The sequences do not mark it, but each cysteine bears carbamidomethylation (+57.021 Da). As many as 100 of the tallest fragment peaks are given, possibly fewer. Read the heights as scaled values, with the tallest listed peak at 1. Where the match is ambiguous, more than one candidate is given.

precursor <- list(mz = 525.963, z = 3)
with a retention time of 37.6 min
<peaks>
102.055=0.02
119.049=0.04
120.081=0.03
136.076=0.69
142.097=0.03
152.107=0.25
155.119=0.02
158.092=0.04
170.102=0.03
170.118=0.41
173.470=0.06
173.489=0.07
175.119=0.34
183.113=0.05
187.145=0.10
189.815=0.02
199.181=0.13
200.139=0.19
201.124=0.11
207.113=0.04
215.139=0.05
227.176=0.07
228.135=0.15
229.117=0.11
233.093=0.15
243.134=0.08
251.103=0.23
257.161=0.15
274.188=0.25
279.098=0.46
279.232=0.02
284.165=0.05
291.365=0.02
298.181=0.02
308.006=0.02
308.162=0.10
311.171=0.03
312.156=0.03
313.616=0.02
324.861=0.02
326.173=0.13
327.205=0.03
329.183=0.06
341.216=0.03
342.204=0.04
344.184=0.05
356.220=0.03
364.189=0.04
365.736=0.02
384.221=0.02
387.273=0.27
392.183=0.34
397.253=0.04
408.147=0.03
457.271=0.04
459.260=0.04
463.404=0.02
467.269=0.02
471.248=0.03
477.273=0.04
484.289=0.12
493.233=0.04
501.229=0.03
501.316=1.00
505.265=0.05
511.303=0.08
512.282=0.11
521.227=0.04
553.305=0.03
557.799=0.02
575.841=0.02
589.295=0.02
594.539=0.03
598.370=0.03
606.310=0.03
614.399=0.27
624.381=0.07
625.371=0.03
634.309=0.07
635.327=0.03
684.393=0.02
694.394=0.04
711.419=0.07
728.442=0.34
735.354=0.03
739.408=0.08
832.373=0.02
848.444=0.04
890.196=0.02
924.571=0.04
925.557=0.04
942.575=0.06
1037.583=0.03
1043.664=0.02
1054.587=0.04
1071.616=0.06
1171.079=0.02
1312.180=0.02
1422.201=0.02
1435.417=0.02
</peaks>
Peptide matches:
- YDLLEK[+86.0368]NINIVR, fairly confident
Mods: hydroxyisobutyrylation on K6; Formula: C71H118N18O22; Calculated monoisotopic mass: 1574.8668 Da; Backbone bonds with an ion: 10 of 11; Protein: Aconitate hydratase, mitochondrial (Aco2, Q99KI0); Position in protein: 45-56; Taxon: Mus musculus; Order taken from the database: Y1-D2
Annotated peaks: 175.119 is y1 | 274.188 is y2 | 387.273 is y3 | 501.316 is y4 | 614.399 is y5 | 728.442 is y6 | 942.575 is y7 | 1071.616 is y8 | 279.098 is b2 | 392.183 is b3 | 505.265 is b4 | 634.309 is b5 | 848.444 is b6 | 158.092 is y1-NH3 | 257.161 is y2-NH3 | 484.289 is y4-NH3 | 711.419 is y6-NH3 | 925.557 is y7-NH3 | 1054.587 is y8-NH3 | 251.103 is a2 | 364.189 is a3 | 477.273 is a4 | 199.181 is int LL-CO | 200.139 is int NI-CO | 201.124 is int DL-CO | 215.139 is int LE-CO | 227.176 is int LL | 228.135 is int NI | 229.117 is int DL | 243.134 is int LE | 326.173 is int EK[+86.0368]-H2O | 327.205 is int NIV | 329.183 is int K[+86.0368]N | 341.216 is int INI | 342.204 is int DLL | 344.184 is int EK[+86.0368] | 356.220 is int LLE | 471.248 is int DLLE | 102.055 is imm E | 136.076 is imm Y

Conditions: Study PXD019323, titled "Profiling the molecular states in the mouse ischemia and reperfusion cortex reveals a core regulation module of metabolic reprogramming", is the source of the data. Sampled organism(s): Mus musculus. enzyme=trypsin. Acquisition: HCD on Q Exactive Plus.